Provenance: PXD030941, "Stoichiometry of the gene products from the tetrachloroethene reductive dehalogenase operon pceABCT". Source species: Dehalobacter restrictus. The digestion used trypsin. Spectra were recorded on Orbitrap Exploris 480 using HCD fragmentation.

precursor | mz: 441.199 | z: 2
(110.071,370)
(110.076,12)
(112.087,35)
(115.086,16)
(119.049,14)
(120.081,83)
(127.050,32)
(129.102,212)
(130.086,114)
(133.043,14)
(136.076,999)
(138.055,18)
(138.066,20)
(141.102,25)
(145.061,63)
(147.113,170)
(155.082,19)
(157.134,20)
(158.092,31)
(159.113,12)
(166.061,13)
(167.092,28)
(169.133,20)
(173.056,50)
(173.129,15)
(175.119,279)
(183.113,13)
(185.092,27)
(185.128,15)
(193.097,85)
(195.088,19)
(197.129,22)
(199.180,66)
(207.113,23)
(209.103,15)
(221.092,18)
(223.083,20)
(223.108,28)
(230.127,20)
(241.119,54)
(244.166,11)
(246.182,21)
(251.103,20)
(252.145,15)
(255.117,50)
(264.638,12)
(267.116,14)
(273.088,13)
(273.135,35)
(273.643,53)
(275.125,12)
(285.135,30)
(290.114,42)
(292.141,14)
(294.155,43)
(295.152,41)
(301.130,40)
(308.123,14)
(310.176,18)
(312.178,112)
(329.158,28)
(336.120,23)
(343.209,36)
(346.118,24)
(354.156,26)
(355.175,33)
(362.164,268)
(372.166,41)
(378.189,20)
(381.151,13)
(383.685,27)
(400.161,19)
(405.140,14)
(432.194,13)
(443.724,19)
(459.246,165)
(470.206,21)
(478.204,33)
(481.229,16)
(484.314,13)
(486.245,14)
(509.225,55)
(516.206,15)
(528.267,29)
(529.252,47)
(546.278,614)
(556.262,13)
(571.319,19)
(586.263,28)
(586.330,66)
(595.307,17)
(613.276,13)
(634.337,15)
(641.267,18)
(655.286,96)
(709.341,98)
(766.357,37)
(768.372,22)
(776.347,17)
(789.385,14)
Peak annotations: Imm-Y (136.076), y4 (546.278), Imm-H (110.071), y1 (175.119), y3 (459.246), y2 (312.178), y5 (709.341), internal GY-28 (193.097), Imm-F (120.081), a2 (145.061), y4^2 (273.643), b2 (173.056), y4-17 (529.252), y2-17 (295.152), internal SFH (372.166), y6 (766.357), Imm-R-17 (112.087), y5^2 (355.175), y1-17 (158.092), internal FH (285.135), y4-18 (528.267), internal YS-28 (223.108), y6^2 (383.685), internal SFH-18 (354.156), b3 (336.120), internal YS (251.103), internal GY (221.092), b4-18 (405.140), a3 (308.123), prec-18^2 (432.194), y4-18^2 (264.638)
Best match: DGYSFHR
Confidence in the match: very high
Mods: none; Elemental formula: C39H52N12O12; Calculated monoisotopic mass: 880.3828 Da; Matched intensity: 60%; Bonds covered: 6 of 6; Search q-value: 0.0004; From protein: DNA-directed DNA polymerase (dnaX, A0A857DGB3); Organism: Dehalobacter restrictus; Measured neutral mass: 880.383 Da